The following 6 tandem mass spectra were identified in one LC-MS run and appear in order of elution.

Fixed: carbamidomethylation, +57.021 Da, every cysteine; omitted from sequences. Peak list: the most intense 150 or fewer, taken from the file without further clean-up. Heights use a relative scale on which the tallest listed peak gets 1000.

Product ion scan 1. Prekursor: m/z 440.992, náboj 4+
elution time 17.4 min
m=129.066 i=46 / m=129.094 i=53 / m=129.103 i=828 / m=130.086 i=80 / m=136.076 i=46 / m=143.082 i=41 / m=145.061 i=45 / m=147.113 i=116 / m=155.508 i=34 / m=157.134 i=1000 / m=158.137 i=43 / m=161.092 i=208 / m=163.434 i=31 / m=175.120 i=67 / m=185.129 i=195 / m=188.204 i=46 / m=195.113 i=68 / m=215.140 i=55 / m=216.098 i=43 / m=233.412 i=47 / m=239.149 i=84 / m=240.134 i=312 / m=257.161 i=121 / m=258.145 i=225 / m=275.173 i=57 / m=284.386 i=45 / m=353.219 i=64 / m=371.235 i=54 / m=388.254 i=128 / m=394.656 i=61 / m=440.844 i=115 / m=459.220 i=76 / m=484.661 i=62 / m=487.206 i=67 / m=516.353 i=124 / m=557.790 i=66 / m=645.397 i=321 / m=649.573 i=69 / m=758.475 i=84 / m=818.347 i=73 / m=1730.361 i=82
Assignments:
y1	147.113
y2	275.173
y3	388.254
y4	516.353
y5	645.397
y6	758.475
b2	185.129
y1-H2O	129.103
y1-NH3	130.086
y2-H2O	257.161
y2-NH3	258.145
y3-NH3	371.235
y9-NH3 2+	557.790
a2	157.134
int IT	215.140
int SQ	216.098
int SQKD	459.220
int DEEI	487.206
a2 M+1	158.137
Proposed sequence: AITSQKDEEIEKLQK isolated at M+1 (confidence 0.99)
Theoretical neutral mass: 1758.9363 Da | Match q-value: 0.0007

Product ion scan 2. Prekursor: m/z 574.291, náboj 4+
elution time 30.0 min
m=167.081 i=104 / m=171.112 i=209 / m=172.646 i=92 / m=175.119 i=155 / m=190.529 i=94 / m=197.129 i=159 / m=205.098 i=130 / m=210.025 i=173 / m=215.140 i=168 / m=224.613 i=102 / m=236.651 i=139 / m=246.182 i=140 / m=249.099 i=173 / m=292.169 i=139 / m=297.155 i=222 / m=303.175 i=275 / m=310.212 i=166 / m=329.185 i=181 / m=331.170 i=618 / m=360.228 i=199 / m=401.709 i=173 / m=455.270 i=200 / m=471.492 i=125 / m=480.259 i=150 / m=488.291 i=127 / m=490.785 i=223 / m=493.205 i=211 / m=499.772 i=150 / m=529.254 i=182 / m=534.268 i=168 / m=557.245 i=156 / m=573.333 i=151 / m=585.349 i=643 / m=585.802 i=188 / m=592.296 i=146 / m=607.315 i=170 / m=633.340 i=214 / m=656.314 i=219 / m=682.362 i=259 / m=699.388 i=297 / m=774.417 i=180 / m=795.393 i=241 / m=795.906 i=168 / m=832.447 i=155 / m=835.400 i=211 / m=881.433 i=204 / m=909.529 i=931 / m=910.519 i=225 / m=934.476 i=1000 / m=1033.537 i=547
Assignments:
y2	246.182
y3	360.228
y7	835.400
y8	934.476
y9	1033.537
y10 2+	585.802
y14 2+	795.393
b2	292.169
b5	534.268
b6	633.340
Proposed sequence: YKQGGVASGFQHVVTNEMNVK isolated at M+1 (confidence 0.99)
Theoretical neutral mass: 2292.1321 Da | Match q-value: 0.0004

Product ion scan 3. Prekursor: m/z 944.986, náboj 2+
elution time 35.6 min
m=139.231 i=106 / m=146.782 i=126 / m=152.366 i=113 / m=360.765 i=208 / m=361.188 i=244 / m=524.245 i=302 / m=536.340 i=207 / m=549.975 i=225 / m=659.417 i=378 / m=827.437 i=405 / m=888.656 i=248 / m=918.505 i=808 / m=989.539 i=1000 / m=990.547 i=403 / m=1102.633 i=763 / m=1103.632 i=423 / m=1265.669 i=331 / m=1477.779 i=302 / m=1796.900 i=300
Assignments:
y6	659.417
y9	918.505
y10	989.539
y11	1102.633
y12	1265.669
y16 2+	827.437
y10 M+1	990.547
y11 M+1	1103.632
Proposed sequence: YAPSGFYIASGDVSGKIR isolated at M+1 (confidence 0.90)
Theoretical neutral mass: 1886.9527 Da | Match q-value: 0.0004

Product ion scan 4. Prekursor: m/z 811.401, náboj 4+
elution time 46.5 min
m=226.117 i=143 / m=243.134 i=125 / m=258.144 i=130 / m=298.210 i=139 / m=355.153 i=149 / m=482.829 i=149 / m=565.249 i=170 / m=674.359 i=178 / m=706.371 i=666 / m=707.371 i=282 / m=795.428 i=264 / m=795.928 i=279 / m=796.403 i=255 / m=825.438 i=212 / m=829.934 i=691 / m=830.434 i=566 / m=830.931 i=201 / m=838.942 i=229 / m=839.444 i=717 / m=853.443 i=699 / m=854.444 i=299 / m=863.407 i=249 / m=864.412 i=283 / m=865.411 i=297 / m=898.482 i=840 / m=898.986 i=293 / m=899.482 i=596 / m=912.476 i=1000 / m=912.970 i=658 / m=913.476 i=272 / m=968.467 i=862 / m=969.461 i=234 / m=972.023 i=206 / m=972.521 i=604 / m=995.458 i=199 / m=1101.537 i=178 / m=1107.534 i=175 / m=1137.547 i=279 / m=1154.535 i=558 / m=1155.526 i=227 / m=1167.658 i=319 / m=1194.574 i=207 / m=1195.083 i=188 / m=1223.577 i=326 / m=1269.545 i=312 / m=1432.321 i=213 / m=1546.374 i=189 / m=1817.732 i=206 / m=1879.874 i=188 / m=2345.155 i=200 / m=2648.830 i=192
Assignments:
y6	706.371
y7	853.443
y8	968.467
y10	1154.535
y11	1269.545
b12 2+	674.359
b14 2+	795.428
b15 2+	838.942
b16 2+	912.476
b15-H2O 2+	829.934
int IE	243.134
int GLS	258.144
y6 M+1	707.371
b14 2+ M+1	795.928
b15-H2O 2+ M+1	830.434
b15-H2O 2+ M+2	830.931
b15 2+ M+1	839.444
y7 M+1	854.444
b16 2+ M+1	912.970
b16 2+ M+2	913.476
Proposed sequence: RGLSAQHQARIEIESFFDGEDFSETLTR isolated at M+3 (confidence 0.90)
Theoretical neutral mass: 3238.5643 Da | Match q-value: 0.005

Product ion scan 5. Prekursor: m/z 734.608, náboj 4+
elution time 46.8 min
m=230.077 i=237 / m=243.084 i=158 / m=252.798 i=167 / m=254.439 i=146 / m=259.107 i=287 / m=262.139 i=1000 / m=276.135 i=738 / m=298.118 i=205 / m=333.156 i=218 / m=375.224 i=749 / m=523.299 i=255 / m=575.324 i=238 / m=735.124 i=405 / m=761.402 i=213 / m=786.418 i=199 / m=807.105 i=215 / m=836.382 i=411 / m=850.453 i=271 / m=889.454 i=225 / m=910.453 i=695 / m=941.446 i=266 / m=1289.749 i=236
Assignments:
y2	262.139
y3	375.224
y8	910.453
y15 2+	836.382
b2	276.135
b3	333.156
b7	850.453
b2-NH3	259.107
int ND	230.077
Proposed sequence: FQGLKFEWQVNDMSDAKDSSVFIDK isolated at M+1 (confidence 0.90)
Theoretical neutral mass: 2933.3906 Da | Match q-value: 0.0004

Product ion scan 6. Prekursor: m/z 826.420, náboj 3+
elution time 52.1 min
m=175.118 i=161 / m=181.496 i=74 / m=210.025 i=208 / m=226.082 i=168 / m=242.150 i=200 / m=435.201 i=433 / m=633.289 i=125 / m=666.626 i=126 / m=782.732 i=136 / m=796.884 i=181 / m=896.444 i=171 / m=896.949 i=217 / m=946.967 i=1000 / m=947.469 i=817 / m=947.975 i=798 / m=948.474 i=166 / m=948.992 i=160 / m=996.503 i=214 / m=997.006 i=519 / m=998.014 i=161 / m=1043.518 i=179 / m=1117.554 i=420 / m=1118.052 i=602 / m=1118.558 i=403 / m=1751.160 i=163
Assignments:
y1	175.118
y3	435.201
y15 2+	896.444
y16 2+	946.967
y17 2+	996.503
y19 2+	1117.554
b2	242.150
y15 2+ M+1	896.949
y16 2+ M+1	947.469
y16 2+ M+2	947.975
y16 2+ M+3	948.474
y17 2+ M+1	997.006
y19 2+ M+1	1118.052
y19 2+ M+2	1118.558
Proposed sequence: LQNQVTSLEEQLVSLRSDMER isolated at M+2 (confidence 0.90)
Theoretical neutral mass: 2474.2435 Da | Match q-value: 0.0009

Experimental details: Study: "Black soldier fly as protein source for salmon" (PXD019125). Source species: Salmo salar. Sample conditions: material: skin mucus; time: 7 weeks of feeding. The digest was prepared with trypsin. The fragmentation method was HCD, and the measurements were made on Q Exactive.